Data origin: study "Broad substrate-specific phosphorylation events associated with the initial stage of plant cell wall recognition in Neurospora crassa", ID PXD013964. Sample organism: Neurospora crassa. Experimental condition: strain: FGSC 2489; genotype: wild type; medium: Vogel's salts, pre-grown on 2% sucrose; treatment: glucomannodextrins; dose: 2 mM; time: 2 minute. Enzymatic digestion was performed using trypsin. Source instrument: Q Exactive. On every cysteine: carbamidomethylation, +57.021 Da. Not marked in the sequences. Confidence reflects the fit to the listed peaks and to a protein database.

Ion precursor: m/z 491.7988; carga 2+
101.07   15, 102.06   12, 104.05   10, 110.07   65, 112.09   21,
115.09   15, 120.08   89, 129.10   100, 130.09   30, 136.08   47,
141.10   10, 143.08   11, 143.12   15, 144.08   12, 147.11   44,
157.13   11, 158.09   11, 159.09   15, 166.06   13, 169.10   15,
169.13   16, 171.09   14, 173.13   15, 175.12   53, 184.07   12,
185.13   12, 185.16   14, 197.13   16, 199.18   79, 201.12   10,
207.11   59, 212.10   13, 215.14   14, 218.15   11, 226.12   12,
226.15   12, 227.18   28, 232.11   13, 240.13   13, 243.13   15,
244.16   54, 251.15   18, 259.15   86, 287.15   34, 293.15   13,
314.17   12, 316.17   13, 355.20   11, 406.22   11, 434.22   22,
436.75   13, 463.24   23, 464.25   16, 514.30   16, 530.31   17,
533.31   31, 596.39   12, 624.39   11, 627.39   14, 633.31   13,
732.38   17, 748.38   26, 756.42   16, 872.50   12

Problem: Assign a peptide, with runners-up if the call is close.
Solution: LLELAAQPK - confident, 99%

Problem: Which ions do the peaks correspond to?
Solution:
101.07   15 Imm-Q, 102.06   12 Imm-E, 104.05   10 ?, 110.07   65 ?, 112.09   21 ?,
115.09   15 ?, 120.08   89 ?, 129.10   100 y1-H2O, 130.09   30 y1-NH3, 136.08   47 ?,
141.10   10 ?, 143.08   11 ?, 143.12   15 ?, 144.08   12 ?, 147.11   44 y1,
157.13   11 ?, 158.09   11 ?, 159.09   15 ?, 166.06   13 ?, 169.10   15 ?,
169.13   16 ?, 171.09   14 ?, 173.13   15 ?, 175.12   53 ?, 184.07   12 ?,
185.13   12 ?, 185.16   14 ?, 197.13   16 ?, 199.18   79 a2, 201.12   10 ?,
207.11   59 ?, 212.10   13 ?, 215.14   14 ?, 218.15   11 ?, 226.12   12 ?,
226.15   12 y2-H2O, 227.18   28 b2, 232.11   13 ?, 240.13   13 ?, 243.13   15 ?,
244.16   54 y2, 251.15   18 ?, 259.15   86 ?, 287.15   34 ?, 293.15   13 ?,
314.17   12 ?, 316.17   13 ?, 355.20   11 y3-NH3, 406.22   11 ?, 434.22   22 ?,
436.75   13 ?, 463.24   23 ?, 464.25   16 ?, 514.30   16 y5, 530.31   17 ?,
533.31   31 ?, 596.39   12 ?, 624.39   11 ?, 627.39   14 y6, 633.31   13 ?,
732.38   17 ?, 748.38   26 ?, 756.42   16 y7, 872.50   12 ?

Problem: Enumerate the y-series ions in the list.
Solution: y1, y2, y5, y6 and y7.

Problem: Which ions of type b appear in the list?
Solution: b2.

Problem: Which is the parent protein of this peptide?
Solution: DUF2423 domain-containing protein (NCU06214, Q7SBA9), residues 37 to 45.